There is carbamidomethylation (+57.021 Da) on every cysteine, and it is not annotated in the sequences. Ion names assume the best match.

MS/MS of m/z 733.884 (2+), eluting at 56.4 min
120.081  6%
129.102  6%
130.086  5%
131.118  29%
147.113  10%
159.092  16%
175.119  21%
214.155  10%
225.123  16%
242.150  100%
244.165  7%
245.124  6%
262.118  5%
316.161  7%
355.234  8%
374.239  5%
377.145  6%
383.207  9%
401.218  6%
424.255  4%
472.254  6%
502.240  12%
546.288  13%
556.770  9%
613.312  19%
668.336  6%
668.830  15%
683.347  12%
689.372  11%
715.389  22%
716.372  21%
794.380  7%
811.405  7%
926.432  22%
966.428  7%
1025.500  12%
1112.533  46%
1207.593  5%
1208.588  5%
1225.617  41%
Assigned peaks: 147.113 [y1], 374.239 [y3], 546.288 [y5], 683.347 [y6], 811.405 [y7], 926.432 [y8], 1025.500 [y9], 1112.533 [y10], 556.770 [y10^2], 1225.617 [y11], 613.312 [y11^2], 242.150 [b2], 355.234 [b3], 129.102 [y1-H2O], 130.086 [y1-NH3], 794.380 [y7-NH3], 1208.588 [y11-NH3], 668.336 [y12-H2O^2], 668.830 [y12-NH3^2], 225.123 [b2-NH3], 424.255 [b4-H2O], 214.155 [a2]
Possible peptides:
  LQISVDQHGDNLK: almost certain, 99%
Theoretical neutral mass: 1465.7525 Da | Share of listed intensity explained: 65% | Source protein: Keratin, type II cytoskeletal 4 (KRT4, P19013) | Position in protein: 337-349 | Species: Homo sapiens | Observed mass: 1465.753 Da

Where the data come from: The sample was prepared from Homo sapiens. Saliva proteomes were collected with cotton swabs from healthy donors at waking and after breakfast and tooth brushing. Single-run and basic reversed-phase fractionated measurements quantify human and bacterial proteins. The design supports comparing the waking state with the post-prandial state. Sample conditions: material: saliva; clinical group: healthy; fraction: 8. Spectra were acquired by HCD fragmentation.